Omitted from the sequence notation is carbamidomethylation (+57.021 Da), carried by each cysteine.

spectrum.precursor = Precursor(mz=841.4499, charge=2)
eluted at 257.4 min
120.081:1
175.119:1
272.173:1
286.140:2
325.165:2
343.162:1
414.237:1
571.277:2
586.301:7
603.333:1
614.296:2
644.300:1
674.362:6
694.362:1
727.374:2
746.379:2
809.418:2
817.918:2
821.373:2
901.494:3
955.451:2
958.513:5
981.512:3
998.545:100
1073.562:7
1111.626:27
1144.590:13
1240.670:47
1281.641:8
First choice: GDLGVELPNIAW(diox)LPR
Reliability: 90%
Modified residues: dioxidation on W12
Theoretical neutral mass: 1680.8835 Da
Backbone bonds with an ion: 10 of 14
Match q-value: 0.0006
Source protein: pyruvate kinase (BN1205_105190, B6KVA2)
Species: Toxoplasma gondii
Residues whose order the peaks leave open: G1-L3, N9-I10, W12-L13
Assigned peaks: 175.119 = y1; 272.173 = y2; 286.140 = b3; 343.162 = b4; 571.277 = b6; 586.301 = y4-NH3; 603.333 = y4; 614.296 = internal-PNIAW(diox); 674.362 = y5; 901.494 = y7; 981.512 = y8-NH3; 998.545 = y8; 1111.626 = y9; 1240.670 = y10

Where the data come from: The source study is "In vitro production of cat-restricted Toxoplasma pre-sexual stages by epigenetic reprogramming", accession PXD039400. Organisms in this study: Homo sapiens and Toxoplasma gondii RH. Conditions of this sample: strain: RH AP2XII-1 mAID / AP2XI-2 mAID; material: infected human foreskin fibroblast cells; genotype: AP2XII-1 and AP2XI-2 conditional double knockdown (auxin-inducible degron); treatment: indole-3-acetic acid (AP2 depletion); time: 48 h; medium: DMEM with 10% fetal bovine serum. The peptides come from proteins digested with trypsin. Acquisition instrument: Q Exactive HF.